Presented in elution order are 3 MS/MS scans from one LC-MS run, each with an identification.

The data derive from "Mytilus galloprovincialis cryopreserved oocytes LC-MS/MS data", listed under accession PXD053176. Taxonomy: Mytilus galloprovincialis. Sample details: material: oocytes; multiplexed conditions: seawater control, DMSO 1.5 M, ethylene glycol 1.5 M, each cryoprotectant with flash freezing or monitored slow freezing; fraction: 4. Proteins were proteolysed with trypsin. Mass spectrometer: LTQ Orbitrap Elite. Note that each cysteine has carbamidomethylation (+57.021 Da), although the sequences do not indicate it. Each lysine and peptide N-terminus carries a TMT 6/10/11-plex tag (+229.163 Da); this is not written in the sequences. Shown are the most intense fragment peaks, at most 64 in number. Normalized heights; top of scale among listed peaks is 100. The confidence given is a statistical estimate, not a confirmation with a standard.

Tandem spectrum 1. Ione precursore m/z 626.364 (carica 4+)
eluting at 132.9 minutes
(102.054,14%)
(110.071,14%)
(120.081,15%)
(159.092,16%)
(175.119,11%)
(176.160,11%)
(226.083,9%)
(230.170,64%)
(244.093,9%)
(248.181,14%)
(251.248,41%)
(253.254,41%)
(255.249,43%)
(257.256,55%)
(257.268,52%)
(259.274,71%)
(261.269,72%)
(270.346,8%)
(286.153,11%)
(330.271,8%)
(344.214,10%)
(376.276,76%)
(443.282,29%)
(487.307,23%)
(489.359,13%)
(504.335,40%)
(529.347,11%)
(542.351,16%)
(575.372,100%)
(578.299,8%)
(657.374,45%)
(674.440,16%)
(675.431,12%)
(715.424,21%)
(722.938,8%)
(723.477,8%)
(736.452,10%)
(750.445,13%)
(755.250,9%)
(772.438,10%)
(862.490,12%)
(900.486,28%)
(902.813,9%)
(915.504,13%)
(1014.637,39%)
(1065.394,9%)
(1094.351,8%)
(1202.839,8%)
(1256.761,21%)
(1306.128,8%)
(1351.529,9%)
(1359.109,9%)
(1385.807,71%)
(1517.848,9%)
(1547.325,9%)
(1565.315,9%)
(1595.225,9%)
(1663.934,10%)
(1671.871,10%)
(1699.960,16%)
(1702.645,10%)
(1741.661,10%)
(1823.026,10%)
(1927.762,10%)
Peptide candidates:
* NVVN[Deamidated]KLEEISNEVAQK - secure
Modified residues: deamidation on N4
Source protein: Vitellogenin (MGAL_10B083961, A0A8B6F3S5)
Residues whose order the peaks leave open: L6-E7, I9-N11
Annotated peaks:
  575.372 y3
  376.276 y1
  1385.807 b8
  230.170 cleaved tag
  657.374 b4
  504.335 y2
  1014.637 b5
  443.282 b2
  487.307 y2-NH3
  715.424 int(N[Deamidated]KLE)
  1256.761 b7
  674.440 y4
  1699.960 b11
  542.351 b3
  102.054 immonium E
  344.214 b1

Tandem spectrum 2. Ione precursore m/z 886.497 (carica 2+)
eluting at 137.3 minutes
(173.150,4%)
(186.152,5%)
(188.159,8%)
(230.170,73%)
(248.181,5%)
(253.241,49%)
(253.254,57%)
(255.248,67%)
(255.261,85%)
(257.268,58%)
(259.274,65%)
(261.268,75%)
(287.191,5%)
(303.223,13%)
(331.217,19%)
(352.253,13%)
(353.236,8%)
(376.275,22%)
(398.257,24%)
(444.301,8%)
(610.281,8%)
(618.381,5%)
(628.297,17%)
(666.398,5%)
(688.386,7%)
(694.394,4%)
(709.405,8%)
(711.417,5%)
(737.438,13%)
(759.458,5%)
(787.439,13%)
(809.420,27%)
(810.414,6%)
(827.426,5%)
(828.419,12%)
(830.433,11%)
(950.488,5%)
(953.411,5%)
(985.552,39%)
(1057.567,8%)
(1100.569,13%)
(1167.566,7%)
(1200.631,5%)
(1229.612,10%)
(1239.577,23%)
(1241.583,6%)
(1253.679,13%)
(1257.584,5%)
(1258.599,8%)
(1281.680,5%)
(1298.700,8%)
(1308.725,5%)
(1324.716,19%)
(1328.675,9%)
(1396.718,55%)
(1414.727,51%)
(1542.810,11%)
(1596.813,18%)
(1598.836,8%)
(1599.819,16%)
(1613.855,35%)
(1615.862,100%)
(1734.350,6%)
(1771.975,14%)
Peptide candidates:
* TIVEDYIPVDK + a sodium ion in place of a proton (+21.982 Da) (site open) - probable
Source protein: ZP domain-containing protein (MGAL_10B092355A, A0A8B6GHH0)
Annotated peaks:
  230.170 cleaved tag
  1396.718 b10
  985.552 y6
  376.275 y1
  331.217 b1
  1771.975 precursor
  303.223 a1
  787.439 b5
  1100.569 y7
  1229.612 y8
  709.405 y4
  444.301 b2

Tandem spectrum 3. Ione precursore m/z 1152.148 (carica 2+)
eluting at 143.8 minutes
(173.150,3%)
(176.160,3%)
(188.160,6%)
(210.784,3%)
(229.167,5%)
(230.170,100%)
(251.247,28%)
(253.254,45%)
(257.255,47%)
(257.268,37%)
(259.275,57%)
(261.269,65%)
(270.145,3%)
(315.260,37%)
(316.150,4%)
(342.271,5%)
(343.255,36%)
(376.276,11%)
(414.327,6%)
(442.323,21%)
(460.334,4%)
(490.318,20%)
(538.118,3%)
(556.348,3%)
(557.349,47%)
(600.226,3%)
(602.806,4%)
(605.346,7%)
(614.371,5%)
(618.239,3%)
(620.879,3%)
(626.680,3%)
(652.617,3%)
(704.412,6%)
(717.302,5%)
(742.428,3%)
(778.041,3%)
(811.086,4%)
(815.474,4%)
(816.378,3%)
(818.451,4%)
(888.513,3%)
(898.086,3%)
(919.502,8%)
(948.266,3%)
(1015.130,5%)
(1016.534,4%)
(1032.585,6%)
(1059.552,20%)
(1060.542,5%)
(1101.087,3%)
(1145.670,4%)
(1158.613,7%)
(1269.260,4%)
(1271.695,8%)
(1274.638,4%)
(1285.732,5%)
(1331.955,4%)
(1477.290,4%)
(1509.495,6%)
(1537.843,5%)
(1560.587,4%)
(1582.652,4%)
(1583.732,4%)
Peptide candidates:
* IVN[Deamidated]GQTTDVILTNVN[Deamidated]NK - secure
Modified residues: deamidation on N3 and deamidation on N15
Source protein: Hemicentin (MGAL_10B047027, A0A8B6FU41)
Residues whose order the peaks leave open: T6-D8
Annotated peaks:
  230.170 cleaved tag
  557.349 b3
  315.260 a1
  343.255 b1
  442.323 b2
  1059.552 b8
  490.318 y2
  376.276 y1
  919.502 y6
  1271.695 b10
  1158.613 b9
  605.346 y3
  1032.585 y7
  704.412 y4
  414.327 a2
  614.371 b4
  818.451 y5
  316.150 int(TDV)
  1145.670 y8
  742.428 b5